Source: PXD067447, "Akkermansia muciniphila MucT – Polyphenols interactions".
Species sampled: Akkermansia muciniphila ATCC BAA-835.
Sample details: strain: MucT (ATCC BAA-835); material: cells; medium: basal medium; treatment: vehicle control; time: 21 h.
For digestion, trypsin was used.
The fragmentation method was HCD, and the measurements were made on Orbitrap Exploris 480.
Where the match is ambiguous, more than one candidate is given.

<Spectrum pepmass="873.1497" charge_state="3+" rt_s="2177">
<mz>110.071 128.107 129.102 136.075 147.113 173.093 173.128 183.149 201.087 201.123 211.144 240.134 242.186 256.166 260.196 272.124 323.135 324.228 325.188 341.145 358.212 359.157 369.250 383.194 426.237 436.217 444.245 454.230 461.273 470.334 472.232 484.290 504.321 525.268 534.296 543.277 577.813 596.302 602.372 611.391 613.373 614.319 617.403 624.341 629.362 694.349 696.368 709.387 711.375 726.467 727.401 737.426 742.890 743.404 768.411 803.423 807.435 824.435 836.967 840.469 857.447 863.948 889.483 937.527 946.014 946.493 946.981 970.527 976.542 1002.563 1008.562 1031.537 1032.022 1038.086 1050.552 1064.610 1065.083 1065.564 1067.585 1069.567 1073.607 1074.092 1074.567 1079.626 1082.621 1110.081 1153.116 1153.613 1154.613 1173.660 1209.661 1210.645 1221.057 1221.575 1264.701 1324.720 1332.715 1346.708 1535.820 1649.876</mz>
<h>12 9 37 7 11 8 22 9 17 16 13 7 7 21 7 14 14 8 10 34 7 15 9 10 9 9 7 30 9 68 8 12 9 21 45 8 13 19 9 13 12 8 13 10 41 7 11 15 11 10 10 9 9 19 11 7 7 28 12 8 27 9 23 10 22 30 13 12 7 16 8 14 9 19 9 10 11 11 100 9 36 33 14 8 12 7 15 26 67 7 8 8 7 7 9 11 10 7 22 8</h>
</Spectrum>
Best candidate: EAASIAALIKNPNGLSPLNNPASNLK, probability 99%
Mods: none
Chemical formula: C114H193N33O37
Intensity explained: 60%
Bonds covered: 20 of 25
Protein: Glycosyl transferase family 51 (Amuc_2122, B2UPQ3)
Neutral mass: 2616.427 Da
Stretches of unproven order: E1-A2, P12-N13, G14-L15, P21-A22, S23-N24
Peak labels:
  147.113 y1 +K
  260.196 y2 +L
  461.273 y4 +SN
  629.362 y6 +PA
  743.404 y7 +N
  857.447 y8 +N
  970.527 y9 +L
  1067.585 y10 +P
  534.296 y10²⁺
  1154.613 y11 +S
  577.813 y11²⁺
  1324.720 y13 +GL
  1535.820 y15 +PN
  768.411 y15²⁺
  1649.876 y16 +N
  889.483 y17²⁺ +K
  946.014 y18²⁺ +I
  1002.563 y19²⁺ +L
  1038.086 y20²⁺ +A
  1073.607 y21²⁺ +A
  1173.660 y23²⁺ +SI
  201.087 b2 +EA
  272.124 b3 +A
  359.157 b4 +S
  543.277 b6 +IA
  614.319 b7 +A
  727.401 b8 +L
  1082.621 b11 +IKN
  129.102 y1-H2O
  242.186 y2-H2O
  444.245 y4-NH3
  1050.552 y10-NH3
  711.375 y14-NH3²⁺
  1065.083 y21-NH3²⁺
  341.145 b4-H2O
  454.230 b5-H2O
  525.268 b6-H2O
  596.302 b7-H2O
  709.387 b8-H2O
  1064.610 b11-H2O
  1332.715 b14-H2O
  173.093 a2
  173.128 SI-CO internal
  183.149 PL-CO internal
  201.123 SI internal
  211.144 PL internal
  256.166 IAA internal
  325.188 PLN internal
  369.250 IAAL internal